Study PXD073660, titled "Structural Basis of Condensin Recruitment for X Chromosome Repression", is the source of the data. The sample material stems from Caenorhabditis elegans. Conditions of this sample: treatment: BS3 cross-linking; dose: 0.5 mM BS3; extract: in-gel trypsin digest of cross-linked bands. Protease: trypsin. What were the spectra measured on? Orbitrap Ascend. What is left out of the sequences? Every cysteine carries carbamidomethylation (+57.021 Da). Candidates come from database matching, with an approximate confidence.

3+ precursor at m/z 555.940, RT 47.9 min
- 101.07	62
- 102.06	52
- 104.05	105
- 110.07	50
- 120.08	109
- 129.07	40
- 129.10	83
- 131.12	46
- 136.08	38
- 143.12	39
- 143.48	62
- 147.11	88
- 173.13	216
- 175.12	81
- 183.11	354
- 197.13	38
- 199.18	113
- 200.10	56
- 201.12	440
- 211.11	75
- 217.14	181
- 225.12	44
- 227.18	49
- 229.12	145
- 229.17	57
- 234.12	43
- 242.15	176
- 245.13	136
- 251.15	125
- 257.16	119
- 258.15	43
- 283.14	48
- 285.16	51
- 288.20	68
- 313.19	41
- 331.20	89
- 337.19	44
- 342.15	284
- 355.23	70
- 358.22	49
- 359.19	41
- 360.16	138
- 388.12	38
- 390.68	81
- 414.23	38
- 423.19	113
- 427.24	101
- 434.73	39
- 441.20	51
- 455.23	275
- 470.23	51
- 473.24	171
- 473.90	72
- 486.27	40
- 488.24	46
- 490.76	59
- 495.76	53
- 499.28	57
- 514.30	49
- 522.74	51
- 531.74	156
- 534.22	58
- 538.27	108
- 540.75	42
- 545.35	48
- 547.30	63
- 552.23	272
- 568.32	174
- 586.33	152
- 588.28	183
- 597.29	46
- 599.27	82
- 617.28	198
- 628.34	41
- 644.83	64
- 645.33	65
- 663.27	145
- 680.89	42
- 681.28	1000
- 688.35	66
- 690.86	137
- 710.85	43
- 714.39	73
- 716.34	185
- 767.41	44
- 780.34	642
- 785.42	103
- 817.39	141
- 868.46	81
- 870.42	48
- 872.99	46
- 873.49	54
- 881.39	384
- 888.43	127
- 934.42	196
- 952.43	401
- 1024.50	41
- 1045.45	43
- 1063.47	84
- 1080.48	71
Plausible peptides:
#1 EVMLLQATVEEM(ox)EK [confident]
Modifications: oxidation on M12; Chemical formula: C70H120N16O26S2; Monoisotopic mass: 1664.8001 Da; Share of listed intensity explained: 72%; Bonds covered: 11 of 13; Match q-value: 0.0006; From protein: Mitotic chromosome and X-chromosome-associated protein mix-1 (mix-1, Q09591); Residues: 833-846; Order taken from the database: E1-V2, M12-E13
Assigned peaks: 147.11 y1, 423.19 y3, 552.23 y4, 681.28 y5, 780.34 y6, 390.68 y6 2+, 881.39 y7, 441.20 y7 2+, 952.43 y8, 1080.48 y9, 540.75 y9 2+, 597.29 y10 2+, 229.12 b2, 360.16 b3, 473.24 b4, 586.33 b5, 714.39 b6, 785.42 b7, 129.10 y1-H2O, 258.15 y2-H2O, 359.19 y3-CH4SO, 488.24 y4-CH4SO, 534.22 y4-H2O, 617.28 y5-CH4SO, 663.27 y5-H2O, 716.34 y6-CH4SO, 817.39 y7-CH4SO, 888.43 y8-CH4SO, 934.42 y8-H2O, 1063.47 y9-NH3, 531.74 y9-H2O 2+, 588.28 y10-H2O 2+, 644.83 y11-H2O 2+, 211.11 b2-H2O, 342.15 b3-H2O, 455.23 b4-H2O, 568.32 b5-H2O, 767.41 b7-H2O, 868.46 b8-H2O, 102.06 a1, 201.12 a2, 199.18 internal LL-CO, 200.10 internal QA, 217.14 internal ML-CO, 227.18 internal LL, 242.15 internal LQ, 245.13 internal ML, 313.19 internal LQA, 355.23 internal LLQ, 358.22 internal MLL, 414.23 internal LQAT, 486.27 internal MLLQ, 101.07 Imm-Q, 104.05 Imm-M, 645.33 y11-H2O 2+ 13C